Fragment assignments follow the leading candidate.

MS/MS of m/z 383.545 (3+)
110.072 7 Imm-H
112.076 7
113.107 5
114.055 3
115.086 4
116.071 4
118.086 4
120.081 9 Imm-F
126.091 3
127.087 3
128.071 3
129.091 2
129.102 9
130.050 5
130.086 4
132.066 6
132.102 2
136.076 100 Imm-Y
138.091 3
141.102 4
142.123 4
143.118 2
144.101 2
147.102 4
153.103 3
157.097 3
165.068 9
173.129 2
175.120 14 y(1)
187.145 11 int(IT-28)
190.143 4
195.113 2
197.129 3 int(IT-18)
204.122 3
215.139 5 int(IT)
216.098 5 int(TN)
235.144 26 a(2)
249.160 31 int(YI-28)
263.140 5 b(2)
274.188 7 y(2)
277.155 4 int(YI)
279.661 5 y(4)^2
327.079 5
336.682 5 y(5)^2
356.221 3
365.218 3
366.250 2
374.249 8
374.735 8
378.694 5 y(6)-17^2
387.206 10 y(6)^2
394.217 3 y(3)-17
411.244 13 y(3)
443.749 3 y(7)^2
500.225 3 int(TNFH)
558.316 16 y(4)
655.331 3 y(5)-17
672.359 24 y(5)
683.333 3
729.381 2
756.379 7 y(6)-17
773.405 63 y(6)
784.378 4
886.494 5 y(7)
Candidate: VYITNFHVR
Est. probability: 99%
Bonds covered: 7 of 8
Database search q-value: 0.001

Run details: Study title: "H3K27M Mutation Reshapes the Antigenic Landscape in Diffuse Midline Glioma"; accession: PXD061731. The sample material stems from Homo sapiens. Conditions of this sample: strain: BT245; material: cells; genotype: H3K27M knockout (mutant H3F3A allele disrupted); health: diffuse midline glioma, H3K27-altered; treatment: untreated; medium: tumour stem medium; extract: HLA class I immunoprecipitation (W6/32). The spectra come from peptides that were not subjected to protease digestion. Fragment spectra were generated by HCD and measured on Orbitrap Exploris 480.